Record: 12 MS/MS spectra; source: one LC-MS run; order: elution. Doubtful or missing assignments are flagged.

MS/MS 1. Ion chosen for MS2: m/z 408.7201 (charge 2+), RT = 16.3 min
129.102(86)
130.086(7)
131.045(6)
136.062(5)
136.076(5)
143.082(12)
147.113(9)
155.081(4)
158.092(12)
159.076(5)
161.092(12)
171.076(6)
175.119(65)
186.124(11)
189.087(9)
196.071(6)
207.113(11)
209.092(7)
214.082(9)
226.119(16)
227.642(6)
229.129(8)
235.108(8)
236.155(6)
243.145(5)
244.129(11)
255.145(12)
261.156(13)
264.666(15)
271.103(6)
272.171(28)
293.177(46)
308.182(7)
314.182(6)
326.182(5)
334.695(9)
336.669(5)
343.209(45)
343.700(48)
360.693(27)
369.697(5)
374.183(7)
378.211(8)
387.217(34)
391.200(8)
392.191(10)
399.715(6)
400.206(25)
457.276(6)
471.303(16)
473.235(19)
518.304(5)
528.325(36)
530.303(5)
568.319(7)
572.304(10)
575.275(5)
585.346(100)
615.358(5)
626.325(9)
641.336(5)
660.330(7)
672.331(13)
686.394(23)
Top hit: (carb)-STGGKAPR - confident, 99%
Ions assigned: b1 (131.045), y1-NH3 (158.092), internal TG (159.076), y1 (175.119), internal GK (186.124), b2-H2O (214.082), y4-NH3++ (227.642), y4++ (236.155), internal GGK (243.145), y2-NH3 (255.145), y5++ (264.666), b3-H2O (271.103), y2 (272.171), y6++ (293.177), internal GGKA (314.182), y3-NH3 (326.182), y7-H2O++ (334.695), y3 (343.209), y7++ (343.700), precursor-H2O++ (399.715), precursor-NH3++ (400.206), y4 (471.303), y5 (528.325), y6-NH3 (568.319), y6 (585.346), y7 (686.394)

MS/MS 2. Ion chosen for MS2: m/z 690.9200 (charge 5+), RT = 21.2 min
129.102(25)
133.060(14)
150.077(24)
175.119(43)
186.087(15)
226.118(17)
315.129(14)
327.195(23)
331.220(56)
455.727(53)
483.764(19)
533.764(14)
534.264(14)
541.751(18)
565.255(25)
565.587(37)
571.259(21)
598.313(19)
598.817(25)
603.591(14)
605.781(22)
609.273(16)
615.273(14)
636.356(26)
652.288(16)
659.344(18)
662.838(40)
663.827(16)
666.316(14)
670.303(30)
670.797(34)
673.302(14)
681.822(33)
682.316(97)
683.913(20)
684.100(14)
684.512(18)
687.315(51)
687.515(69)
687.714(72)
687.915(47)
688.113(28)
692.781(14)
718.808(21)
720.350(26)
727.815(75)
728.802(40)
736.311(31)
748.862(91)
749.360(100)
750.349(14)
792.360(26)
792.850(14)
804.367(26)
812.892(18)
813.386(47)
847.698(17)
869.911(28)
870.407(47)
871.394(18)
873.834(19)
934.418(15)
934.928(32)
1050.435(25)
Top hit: QRQPREDGNEEDKEN(deam)QGDETQGQQPPQRR - possible, 60%; else QRQPREDGNEEDKENQ(deam)GDETQGQQPPQRR - unlikely, 30%; else QRQPREDGNEEDKENQGDETQGQQPPQRR as its M+1 isotope - unlikely, 5%
Ions assigned for the first candidate: y1 (175.119), internal QG (186.087), internal QP (226.118), y5++ (327.195), y2 (331.220), b7++ (455.727), y8++ (483.764), b14+++ (571.259), y10++ (598.313), y10++ isotope (598.817), b10++ (605.781), y5-NH3 (636.356), b16+++ (652.288), y11++ (662.838), y17+++ (666.316), b11++ (670.303), precursor-H2O^5 (687.315), precursor-NH3^5 (687.515), precursor-NH3^5 isotope (687.714), precursor-NH3^5 2nd isotope (687.915), precursor-NH3^5 3rd isotope (688.113), b12-H2O++ (718.808), y12++ (720.350), b12++ (727.815), y13++ (748.862), y13++ isotope (749.360), y14++ (812.892), y15++ (870.407), y16++ (934.928)

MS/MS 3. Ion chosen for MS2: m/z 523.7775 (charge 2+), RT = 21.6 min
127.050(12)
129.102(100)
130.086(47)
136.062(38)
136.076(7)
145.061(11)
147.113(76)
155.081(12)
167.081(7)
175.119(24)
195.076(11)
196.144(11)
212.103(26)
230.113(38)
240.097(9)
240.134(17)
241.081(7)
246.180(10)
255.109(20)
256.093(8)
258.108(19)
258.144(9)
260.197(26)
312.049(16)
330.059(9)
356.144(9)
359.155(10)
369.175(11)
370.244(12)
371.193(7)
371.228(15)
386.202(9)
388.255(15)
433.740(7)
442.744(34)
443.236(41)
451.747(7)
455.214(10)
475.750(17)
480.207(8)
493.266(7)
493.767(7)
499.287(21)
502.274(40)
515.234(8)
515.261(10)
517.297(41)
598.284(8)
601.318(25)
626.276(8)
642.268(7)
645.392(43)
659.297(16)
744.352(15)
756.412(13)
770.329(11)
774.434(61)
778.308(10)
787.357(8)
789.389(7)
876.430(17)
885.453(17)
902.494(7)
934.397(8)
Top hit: (carb)-TQEKEQIK - confident, 99%
Ions assigned: y1-H2O (129.102), y1-NH3 (130.086), b1 (145.061), y1 (147.113), internal QE-CO (230.113), internal QE-H2O (240.097), internal EK-H2O (240.134), b2-H2O (255.109), b2-NH3 (256.093), internal QE (258.108), internal EK (258.144), y2 (260.197), y3-H2O (370.244), internal EQI (371.193), y3-NH3 (371.228), internal QEK (386.202), y3 (388.255), y7-H2O++ (442.744), y7-NH3++ (443.236), y7++ (451.747), y4-H2O (499.287), precursor-NH3++ (515.261), y4 (517.297), b5-NH3 (642.268), y5 (645.392), b5 (659.297), b6-NH3 (770.329), y6 (774.434), b6 (787.357), y7 (902.494)

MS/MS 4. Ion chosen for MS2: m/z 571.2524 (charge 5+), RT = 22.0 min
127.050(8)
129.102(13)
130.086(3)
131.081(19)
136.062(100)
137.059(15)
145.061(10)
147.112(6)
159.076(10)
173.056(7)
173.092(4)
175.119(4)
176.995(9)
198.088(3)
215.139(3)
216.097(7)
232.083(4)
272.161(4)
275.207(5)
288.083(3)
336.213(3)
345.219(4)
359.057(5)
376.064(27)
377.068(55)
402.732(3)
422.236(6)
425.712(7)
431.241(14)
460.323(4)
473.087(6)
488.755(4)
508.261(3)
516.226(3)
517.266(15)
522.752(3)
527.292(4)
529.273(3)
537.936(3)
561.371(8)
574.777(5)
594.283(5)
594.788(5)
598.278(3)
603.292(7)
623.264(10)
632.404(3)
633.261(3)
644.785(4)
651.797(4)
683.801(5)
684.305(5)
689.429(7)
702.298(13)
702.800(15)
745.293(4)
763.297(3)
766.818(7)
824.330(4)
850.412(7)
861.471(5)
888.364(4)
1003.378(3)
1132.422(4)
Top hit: SALEDKERDEDDEDGDGDGDGATGKKK - confident, 99%
Ions assigned: y1-H2O (129.102), y1-NH3 (130.086), a2 (131.081), y1 (147.112), b2 (159.076), b3 (272.161), y2 (275.207), internal DGD (288.083), y7-H2O++ (336.213), y7++ (345.219), y8++ (402.732), y9-H2O++ (422.236), y9++ (431.241), y4 (460.323), y10++ (488.755), y11-H2O++ (508.261), b5 (516.226), y11++ (517.266), b9++ (522.752), internal DKER (529.273), y5 (561.371), y12++ (574.777), y13-H2O++ (594.283), y13-H2O++ isotope (594.788), y13++ (603.292), y6 (632.404), b11++ (644.785), y14-H2O++ (651.797), y7 (689.429), b12++ (702.298), b12++ isotope (702.800), b13++ (766.818), b14++ (824.330), y9 (861.471)

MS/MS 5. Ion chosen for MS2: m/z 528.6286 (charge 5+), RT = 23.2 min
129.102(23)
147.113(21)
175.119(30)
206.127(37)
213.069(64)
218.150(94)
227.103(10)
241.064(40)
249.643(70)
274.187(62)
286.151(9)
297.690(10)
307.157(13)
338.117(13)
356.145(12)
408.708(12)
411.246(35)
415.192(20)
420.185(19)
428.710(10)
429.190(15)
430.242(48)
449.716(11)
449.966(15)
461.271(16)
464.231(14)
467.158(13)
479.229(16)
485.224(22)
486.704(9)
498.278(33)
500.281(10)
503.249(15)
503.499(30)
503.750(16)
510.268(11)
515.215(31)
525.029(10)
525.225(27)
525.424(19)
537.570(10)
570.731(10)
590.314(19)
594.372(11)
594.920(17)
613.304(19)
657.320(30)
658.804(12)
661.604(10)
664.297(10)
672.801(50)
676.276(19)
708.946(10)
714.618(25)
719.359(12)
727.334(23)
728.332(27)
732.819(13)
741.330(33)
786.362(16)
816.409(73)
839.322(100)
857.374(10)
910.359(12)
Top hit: ERELEEC(cam)QRNHEGDEDDSHVR - confident, 99%
Ions assigned: y1 (175.119), y3++ (206.127), y4++ (249.643), y2 (274.187), b2 (286.151), y5++ (307.157), y3 (411.246), b3 (415.192), y7-H2O++ (420.185), y7++ (429.190), y8++ (486.704), y4 (498.278), b4-H2O (510.268), y9++ (515.215), precursor-H2O^5 (525.029), precursor-NH3^5 (525.225), precursor-NH3^5 isotope (525.424), b12+++ (537.570), y10-H2O++ (570.731), b14+++ (594.920), y5 (613.304), b5 (657.320), y16+++ (661.604), b10++ (672.801), b16+++ (676.276), b17+++ (714.618), y6 (728.332), b11-NH3++ (732.819), b11++ (741.330), b6 (786.362), y7 (857.374)

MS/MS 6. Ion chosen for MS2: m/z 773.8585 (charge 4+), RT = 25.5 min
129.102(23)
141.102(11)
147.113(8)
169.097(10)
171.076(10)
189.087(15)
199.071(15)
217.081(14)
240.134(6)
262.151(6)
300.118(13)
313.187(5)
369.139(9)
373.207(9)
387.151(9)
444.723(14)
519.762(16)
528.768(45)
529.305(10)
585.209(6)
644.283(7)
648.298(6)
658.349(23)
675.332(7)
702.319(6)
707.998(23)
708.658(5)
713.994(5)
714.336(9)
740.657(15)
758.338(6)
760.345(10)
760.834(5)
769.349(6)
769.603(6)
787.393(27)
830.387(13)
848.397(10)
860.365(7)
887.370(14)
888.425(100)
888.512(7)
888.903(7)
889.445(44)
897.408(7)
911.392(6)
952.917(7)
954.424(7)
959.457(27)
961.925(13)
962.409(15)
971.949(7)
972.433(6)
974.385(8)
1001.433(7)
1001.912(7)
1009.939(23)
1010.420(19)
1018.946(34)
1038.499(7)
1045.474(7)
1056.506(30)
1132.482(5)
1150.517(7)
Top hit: ESTSSEKVSQSPSKDSEENPATEERPEK - probable, 90%
Ions assigned: y1-H2O (129.102), internal PA-CO (141.102), y1 (147.113), internal PA (169.097), a2 (189.087), b2-H2O (199.071), b2 (217.081), b3-H2O (300.118), internal PSK (313.187), y3 (373.207), b4-H2O (387.151), y7++ (444.723), y9-H2O++ (519.762), y9++ (528.768), y4 (529.305), internal PSKDSE (644.283), y17+++ (648.298), y5 (658.349), y13++ (758.338), b22+++ (769.349), precursor-NH3++++ (769.603), y6 (787.393), b8-H2O (830.387), b8 (848.397), b17++ (897.408), b18-H2O++ (952.917), y26+++ (959.457), b18++ (961.925), y17++ (971.949), b19-H2O++ (1009.939), b19++ (1018.946), b10-H2O (1045.474), b11 (1150.517)

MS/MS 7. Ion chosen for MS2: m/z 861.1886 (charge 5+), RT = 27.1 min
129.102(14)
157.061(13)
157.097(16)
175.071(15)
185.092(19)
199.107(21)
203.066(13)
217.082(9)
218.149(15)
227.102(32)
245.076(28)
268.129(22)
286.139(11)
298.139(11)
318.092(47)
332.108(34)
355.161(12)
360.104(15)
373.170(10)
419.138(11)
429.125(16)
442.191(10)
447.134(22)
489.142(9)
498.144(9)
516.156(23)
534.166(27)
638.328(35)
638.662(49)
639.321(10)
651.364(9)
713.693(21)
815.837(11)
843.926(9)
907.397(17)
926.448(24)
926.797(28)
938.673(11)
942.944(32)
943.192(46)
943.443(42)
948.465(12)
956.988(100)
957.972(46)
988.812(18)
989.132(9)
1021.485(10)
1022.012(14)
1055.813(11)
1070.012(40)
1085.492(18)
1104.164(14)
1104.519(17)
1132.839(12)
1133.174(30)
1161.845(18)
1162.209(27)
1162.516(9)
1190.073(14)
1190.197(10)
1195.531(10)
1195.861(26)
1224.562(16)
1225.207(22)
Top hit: SDDESPSTSSGSSDADQRDPAAPEPEEQEERKPSATQQKK - possible, 60%; else none of these - possible, 40%
Ions assigned: y1-H2O (129.102), a2 (175.071), b2 (203.066), internal PST-H2O (268.129), internal PST (286.139), internal APE (298.139), b3 (318.092), internal DES (332.108), internal DPAA (355.161), internal DDE (360.104), internal SPST (373.170), a4 (419.138), b4-H2O (429.125), b4 (447.134), b5-H2O (516.156), b5 (534.166), y16+++ (638.328), y16+++ isotope (638.662), y18+++ (713.693), y16-NH3++ (948.465), y16++ (956.988), y34+++ (1224.562)

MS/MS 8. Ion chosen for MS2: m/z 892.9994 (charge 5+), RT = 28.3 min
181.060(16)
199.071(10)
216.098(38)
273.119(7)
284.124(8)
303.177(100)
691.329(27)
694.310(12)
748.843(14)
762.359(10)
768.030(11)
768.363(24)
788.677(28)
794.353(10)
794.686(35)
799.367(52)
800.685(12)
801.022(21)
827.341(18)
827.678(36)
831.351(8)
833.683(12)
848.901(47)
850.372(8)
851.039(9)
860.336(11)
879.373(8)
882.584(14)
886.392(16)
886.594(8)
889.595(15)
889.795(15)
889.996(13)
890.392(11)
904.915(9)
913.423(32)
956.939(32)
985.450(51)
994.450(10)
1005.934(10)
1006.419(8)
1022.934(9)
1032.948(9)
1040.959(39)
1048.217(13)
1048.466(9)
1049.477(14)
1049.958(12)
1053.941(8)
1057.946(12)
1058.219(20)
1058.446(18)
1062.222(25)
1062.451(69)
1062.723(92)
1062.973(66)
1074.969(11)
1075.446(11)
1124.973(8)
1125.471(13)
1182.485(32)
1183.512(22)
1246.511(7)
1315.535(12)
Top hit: SQGTDNHREEAADNQRAEAPADQGSEVTDNQREEAVHDQR - probable, 90%
Ions assigned: b2-NH3 (199.071), b2 (216.098), b3 (273.119), internal PAD (284.124), y2 (303.177), y11++ (691.329), b19+++ (694.310), y12++ (748.843), b22+++ (788.677), y21+++ (794.353), y13++ (799.367), b15++ (827.341), y14++ (848.901), b24+++ (850.372), b25+++ (879.373), precursor-NH3^5 (889.595), precursor-NH3^5 isotope (889.795), precursor-NH3^5 2nd isotope (889.996), y15-NH3++ (904.915), y15++ (913.423), y16++ (956.939), y17++ (985.450), b19++ (1040.959), y18++ (1049.477)

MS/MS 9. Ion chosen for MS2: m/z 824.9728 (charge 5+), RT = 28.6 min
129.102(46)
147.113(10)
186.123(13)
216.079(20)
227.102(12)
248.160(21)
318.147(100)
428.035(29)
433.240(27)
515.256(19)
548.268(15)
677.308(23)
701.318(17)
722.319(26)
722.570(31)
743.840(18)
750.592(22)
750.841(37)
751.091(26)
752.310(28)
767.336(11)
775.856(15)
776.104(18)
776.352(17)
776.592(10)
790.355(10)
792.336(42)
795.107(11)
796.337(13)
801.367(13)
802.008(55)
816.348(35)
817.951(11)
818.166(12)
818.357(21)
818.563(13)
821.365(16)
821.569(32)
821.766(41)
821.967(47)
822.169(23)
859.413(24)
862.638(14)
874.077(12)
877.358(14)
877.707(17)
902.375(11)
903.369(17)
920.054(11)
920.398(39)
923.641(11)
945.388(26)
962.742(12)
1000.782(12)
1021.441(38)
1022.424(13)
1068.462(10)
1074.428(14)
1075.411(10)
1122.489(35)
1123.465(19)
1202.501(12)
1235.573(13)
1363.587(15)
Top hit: GSRVDGEDEEGKEDGREEGKEDPEKGALTTQDEN(deam)GQTK - probable, 90%
Ions assigned: y1-H2O (129.102), y1 (147.113), internal GK (186.123), internal PE (227.102), y2 (248.160), y4 (433.240), b5 (515.256), y5 (548.268), y6 (677.308), b7 (701.318), b14++ (752.310), y7 (792.336), b22+++ (802.008), b8 (816.348), precursor-H2O^5 (821.365), precursor-NH3^5 (821.569), precursor-NH3^5 isotope (821.766), precursor-NH3^5 2nd isotope (821.967), precursor-NH3^5 3rd isotope (822.169), y16++ (859.413), y8-H2O (902.375), y8-NH3 (903.369), y8 (920.398), b9 (945.388), y9 (1021.441), b10 (1074.428), y10 (1122.489), b22++ (1202.501), y11 (1235.573)

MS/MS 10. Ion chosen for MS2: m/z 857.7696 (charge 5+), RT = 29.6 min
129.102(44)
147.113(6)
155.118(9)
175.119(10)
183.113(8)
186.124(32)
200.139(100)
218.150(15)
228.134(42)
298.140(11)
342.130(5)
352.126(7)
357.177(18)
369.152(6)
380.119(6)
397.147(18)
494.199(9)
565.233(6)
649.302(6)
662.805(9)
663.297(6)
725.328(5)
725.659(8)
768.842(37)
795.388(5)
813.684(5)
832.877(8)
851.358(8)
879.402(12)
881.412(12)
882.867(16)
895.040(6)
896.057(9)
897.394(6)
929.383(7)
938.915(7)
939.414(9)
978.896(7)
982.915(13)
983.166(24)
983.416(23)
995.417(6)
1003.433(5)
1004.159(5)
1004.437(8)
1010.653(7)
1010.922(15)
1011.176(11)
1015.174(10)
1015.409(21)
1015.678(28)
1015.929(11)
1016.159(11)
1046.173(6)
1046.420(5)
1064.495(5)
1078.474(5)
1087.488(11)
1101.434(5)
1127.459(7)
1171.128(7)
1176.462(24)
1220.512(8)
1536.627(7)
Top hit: NLESEGKPEDEGSTEDEGKSDEEEKPDMEGKTEC(cam)EGKR - probable, 90%
Ions assigned: y1 (175.119), a2 (200.139), b2 (228.134), internal PED (342.130), b3 (357.177), y5 (649.302), y11++ (662.805), y13++ (768.842), y21+++ (813.684), y14++ (832.877), y7 (879.402), y23+++ (895.040), y15++ (897.394), y9 (1064.495), y19++ (1127.459), y31+++ (1176.462)

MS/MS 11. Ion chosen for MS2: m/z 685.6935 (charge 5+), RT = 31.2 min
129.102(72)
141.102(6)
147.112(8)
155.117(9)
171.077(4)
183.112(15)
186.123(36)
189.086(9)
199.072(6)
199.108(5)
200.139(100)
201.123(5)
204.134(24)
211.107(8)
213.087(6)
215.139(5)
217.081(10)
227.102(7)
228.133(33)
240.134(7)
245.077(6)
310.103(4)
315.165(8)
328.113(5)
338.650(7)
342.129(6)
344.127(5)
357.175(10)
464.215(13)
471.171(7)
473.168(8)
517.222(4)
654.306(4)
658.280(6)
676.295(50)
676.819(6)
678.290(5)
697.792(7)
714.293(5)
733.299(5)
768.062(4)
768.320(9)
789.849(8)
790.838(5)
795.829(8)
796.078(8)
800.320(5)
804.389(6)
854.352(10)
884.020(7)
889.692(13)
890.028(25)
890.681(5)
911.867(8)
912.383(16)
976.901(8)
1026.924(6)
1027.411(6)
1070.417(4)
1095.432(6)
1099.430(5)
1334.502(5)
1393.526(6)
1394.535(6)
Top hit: NLESEGKPEDEGSTEDEGKSDEEEKPDMEGK - probable, 90%
Ions assigned: y1-H2O (129.102), y1 (147.112), internal ST-H2O (171.077), y2-H2O (186.123), internal ST (189.086), internal ES-H2O (199.072), internal PE-CO (199.108), a2 (200.139), y2 (204.134), b2-NH3 (211.107), internal PD (213.087), internal ES (217.081), internal PE (227.102), b2 (228.133), internal ED (245.077), y3-H2O (315.165), y6++ (338.650), internal PED (342.129), internal PDM (344.127), b3 (357.175), y4 (464.215), internal PEDE (471.171), internal PDME (473.168), y6-H2O (658.280), y6 (676.295), y14++ (789.849), y7 (804.389), y24+++ (889.692), y24+++ isotope (890.028), y18++ (1026.924)

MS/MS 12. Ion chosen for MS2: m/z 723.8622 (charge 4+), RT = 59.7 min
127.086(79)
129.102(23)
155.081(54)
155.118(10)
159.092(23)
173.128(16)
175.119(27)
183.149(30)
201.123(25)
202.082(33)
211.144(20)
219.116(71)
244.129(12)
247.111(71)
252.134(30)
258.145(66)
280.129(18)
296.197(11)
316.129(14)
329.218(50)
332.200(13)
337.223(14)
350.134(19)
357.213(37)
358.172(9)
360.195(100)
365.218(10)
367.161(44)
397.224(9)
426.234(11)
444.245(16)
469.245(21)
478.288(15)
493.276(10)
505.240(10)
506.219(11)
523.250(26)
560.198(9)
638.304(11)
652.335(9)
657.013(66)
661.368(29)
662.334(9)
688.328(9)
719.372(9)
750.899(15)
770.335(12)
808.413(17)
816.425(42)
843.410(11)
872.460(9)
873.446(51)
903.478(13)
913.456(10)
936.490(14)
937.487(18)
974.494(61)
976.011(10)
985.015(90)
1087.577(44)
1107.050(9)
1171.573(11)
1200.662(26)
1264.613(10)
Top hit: GPPLWEEDPGAKDVVHLDSEKDFRR - confident, 99%
Ions assigned: a2 (127.086), b2 (155.081), W immonium (159.092), y1 (175.119), b3 (252.134), a4 (337.223), b4 (365.218), internal PLW (397.224), y7++ (469.245), y3 (478.288), internal WEED (560.198), y17+++ (657.013), b6-H2O (662.334), y12++ (750.899), internal PLWEED (770.335), y13++ (808.413), y21+++ (843.410), y14++ (872.460), y23+++ (913.456), y16++ (936.490), y7 (937.487), y17-H2O++ (976.011), y17++ (985.015), y19++ (1107.050), y20++ (1171.573), y21++ (1264.613)
Likely interfering peptide: M(ox)VIITGPPEAQFK (2+), giving b2 (247.111), b3 (360.195), y4 (493.276), y6 (719.372), y7 (816.425), y8 (873.446), y9 (974.494), y10 (1087.577), y11 (1200.662)

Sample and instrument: The sample is from Homo sapiens. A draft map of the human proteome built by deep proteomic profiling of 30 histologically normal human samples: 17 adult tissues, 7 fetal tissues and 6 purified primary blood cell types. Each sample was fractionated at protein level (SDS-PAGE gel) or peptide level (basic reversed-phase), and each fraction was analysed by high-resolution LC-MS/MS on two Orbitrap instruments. Experimental condition: clinical group: histologically normal; time: fetal; material: liver; extract: basic reversed-phase peptide fractionation; method: basic reversed-phase fractionation, LTQ Orbitrap Elite; fraction: 22. The protein sample was treated with trypsin for digestion. The technique used to fragment the peptides was HCD.